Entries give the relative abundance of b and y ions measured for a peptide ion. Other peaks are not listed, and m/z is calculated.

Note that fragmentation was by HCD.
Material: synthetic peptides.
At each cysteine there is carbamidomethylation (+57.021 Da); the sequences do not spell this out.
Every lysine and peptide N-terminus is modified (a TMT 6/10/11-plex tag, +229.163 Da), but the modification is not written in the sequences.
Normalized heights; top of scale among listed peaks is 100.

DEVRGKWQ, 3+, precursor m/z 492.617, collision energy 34
Mz = 147.076 intensity = 11 ion = y1+ / Mz = 333.156 intensity = 7 ion = y2+ / Mz = 345.197 intensity = 33 ion = b1+ / Mz = 365.208 intensity = 11 ion = b4++ /
Mz = 452.272 intensity = 4 ion = y5++ / Mz = 474.240 intensity = 65 ion = b2+ / Mz = 501.806 intensity = 100 ion = y6++ / Mz = 566.327 intensity = 33 ion = y7++ /
Mz = 573.308 intensity = 11 ion = b3+ / Mz = 747.435 intensity = 11 ion = y4+ / Mz = 786.431 intensity = 2 ion = b5+

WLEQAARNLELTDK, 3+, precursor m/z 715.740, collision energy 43
Mz = 376.276 intensity = 100 ion = y1+ / Mz = 416.250 intensity = 45 ion = b1+ / Mz = 474.284 intensity = 2 ion = y6++ / Mz = 491.303 intensity = 19 ion = y2+ /
Mz = 529.334 intensity = 23 ion = b2+ / Mz = 542.809 intensity = 9 ion = b7++ / Mz = 592.350 intensity = 28 ion = y3+ / Mz = 599.830 intensity = 4 ion = b8++ /
Mz = 609.356 intensity = 2 ion = y8++ / Mz = 656.372 intensity = 3 ion = b9++ / Mz = 658.376 intensity = 30 ion = b3+ / Mz = 680.393 intensity = 2 ion = y10++ /
Mz = 705.434 intensity = 20 ion = y4+ / Mz = 720.893 intensity = 10 ion = b10++ / Mz = 744.423 intensity = 6 ion = y11++ / Mz = 777.435 intensity = 2 ion = b11++ /
Mz = 786.435 intensity = 20 ion = b4+ / Mz = 808.944 intensity = 3 ion = y12++ / Mz = 834.477 intensity = 10 ion = y5+ / Mz = 857.472 intensity = 15 ion = b5+ /
Mz = 865.486 intensity = 5 ion = y13++ / Mz = 885.473 intensity = 10 ion = b13++ / Mz = 928.509 intensity = 8 ion = b6+ / Mz = 947.561 intensity = 5 ion = y6+ /
Mz = 1061.604 intensity = 4 ion = y7+

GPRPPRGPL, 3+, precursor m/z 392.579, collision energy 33
Mz = 229.155 intensity = 23 ion = y2+ / Mz = 270.676 intensity = 100 ion = b3++ / Mz = 286.176 intensity = 8 ion = y3+ / Mz = 287.192 intensity = 59 ion = b1+ /
Mz = 318.695 intensity = 28 ion = y6++ / Mz = 319.203 intensity = 15 ion = b4++ / Mz = 367.729 intensity = 5 ion = b5++ / Mz = 384.244 intensity = 5 ion = b2+ /
Mz = 442.277 intensity = 10 ion = y4+ / Mz = 445.272 intensity = 13 ion = y8++ / Mz = 445.780 intensity = 8 ion = b6++ / Mz = 474.290 intensity = 8 ion = b7++ /
Mz = 539.330 intensity = 49 ion = y5+ / Mz = 636.383 intensity = 82 ion = y6+ / Mz = 637.398 intensity = 31 ion = b4+

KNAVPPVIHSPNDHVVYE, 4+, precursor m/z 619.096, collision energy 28
Mz = 148.060 intensity = 18 ion = y1+ / Mz = 294.218 intensity = 3 ion = b1++ / Mz = 311.124 intensity = 71 ion = y2+ / Mz = 386.758 intensity = 5 ion = b3++ /
Mz = 410.192 intensity = 8 ion = y3+ / Mz = 436.292 intensity = 37 ion = b4++ / Mz = 472.303 intensity = 32 ion = b9+++ / Mz = 484.818 intensity = 3 ion = b5++ /
Mz = 501.313 intensity = 34 ion = b10+++ / Mz = 533.345 intensity = 2 ion = b6++ / Mz = 582.879 intensity = 50 ion = b7++ / Mz = 598.770 intensity = 4 ion = y10++ /
Mz = 610.021 intensity = 57 ion = b13+++ / Mz = 639.421 intensity = 52 ion = b8++ / Mz = 655.707 intensity = 100 ion = b14+++ / Mz = 688.730 intensity = 51 ion = b15+++ /
Mz = 707.950 intensity = 5 ion = b9++ / Mz = 721.753 intensity = 50 ion = b16+++ / Mz = 751.466 intensity = 5 ion = b10++ / Mz = 776.107 intensity = 4 ion = b17+++ /
Mz = 871.577 intensity = 13 ion = b4+ / Mz = 972.442 intensity = 9 ion = y8+ / Mz = 1059.474 intensity = 10 ion = y9+ / Mz = 1196.533 intensity = 2 ion = y10+

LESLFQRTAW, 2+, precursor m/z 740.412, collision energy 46
Mz = 205.097 intensity = 20 ion = y1+ / Mz = 276.134 intensity = 29 ion = y2+ / Mz = 343.254 intensity = 25 ion = b1+ / Mz = 472.297 intensity = 52 ion = b2+ /
Mz = 533.283 intensity = 7 ion = y4+ / Mz = 552.324 intensity = 3 ion = b7++ / Mz = 559.329 intensity = 100 ion = b3+ / Mz = 661.342 intensity = 5 ion = y5+ /
Mz = 672.413 intensity = 78 ion = b4+ / Mz = 808.410 intensity = 7 ion = y6+ / Mz = 819.481 intensity = 34 ion = b5+ / Mz = 921.494 intensity = 4 ion = y7+ /
Mz = 947.540 intensity = 15 ion = b6+ / Mz = 1008.526 intensity = 13 ion = y8+

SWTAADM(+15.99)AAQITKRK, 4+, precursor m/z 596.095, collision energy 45
Mz = 297.216 intensity = 10 ion = y3+++ / Mz = 317.202 intensity = 52 ion = b1+ / Mz = 376.276 intensity = 100 ion = y1+ / Mz = 411.280 intensity = 6 ion = y6+++ /
Mz = 434.959 intensity = 9 ion = y7+++ / Mz = 458.638 intensity = 17 ion = y8+++ / Mz = 495.845 intensity = 8 ion = y4++ / Mz = 503.282 intensity = 42 ion = b2+ /
Mz = 532.377 intensity = 5 ion = y2+ / Mz = 552.387 intensity = 11 ion = y5++ / Mz = 604.329 intensity = 83 ion = b3+ / Mz = 616.416 intensity = 13 ion = y6++ /
Mz = 651.935 intensity = 26 ion = y7++ / Mz = 675.366 intensity = 69 ion = b4+ / Mz = 687.453 intensity = 18 ion = y8++ / Mz = 746.403 intensity = 18 ion = b5+ /
Mz = 861.430 intensity = 58 ion = b6+

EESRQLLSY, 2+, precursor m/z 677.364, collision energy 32
Mz = 182.081 intensity = 32 ion = y1+ / Mz = 269.113 intensity = 54 ion = y2+ / Mz = 359.213 intensity = 40 ion = b1+ / Mz = 366.198 intensity = 52 ion = b4++ /
Mz = 382.197 intensity = 6 ion = y3+ / Mz = 430.227 intensity = 52 ion = b5++ / Mz = 486.769 intensity = 66 ion = b6++ / Mz = 488.255 intensity = 60 ion = b2+ /
Mz = 543.311 intensity = 100 ion = b7++ / Mz = 575.287 intensity = 24 ion = b3+ / Mz = 586.827 intensity = 94 ion = b8++ / Mz = 731.389 intensity = 34 ion = b4+ /
Mz = 779.441 intensity = 12 ion = y6+ / Mz = 859.447 intensity = 10 ion = b5+ / Mz = 866.473 intensity = 98 ion = y7+ / Mz = 972.531 intensity = 20 ion = b6+ /
Mz = 995.516 intensity = 62 ion = y8+ / Mz = 1085.615 intensity = 18 ion = b7+

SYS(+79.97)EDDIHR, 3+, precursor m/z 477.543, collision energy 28
Mz = 156.593 intensity = 21 ion = y2++ / Mz = 175.119 intensity = 38 ion = y1+ / Mz = 213.135 intensity = 56 ion = y3++ / Mz = 270.648 intensity = 43 ion = y4++ /
Mz = 312.178 intensity = 100 ion = y2+ / Mz = 317.202 intensity = 12 ion = b1+ / Mz = 328.162 intensity = 37 ion = y5++ / Mz = 392.683 intensity = 2 ion = y6++ /
Mz = 425.262 intensity = 50 ion = y3+ / Mz = 480.266 intensity = 21 ion = b2+ / Mz = 540.289 intensity = 52 ion = y4+ / Mz = 655.316 intensity = 48 ion = y5+ /
Mz = 784.358 intensity = 2 ion = y6+ / Mz = 1006.360 intensity = 6 ion = b6+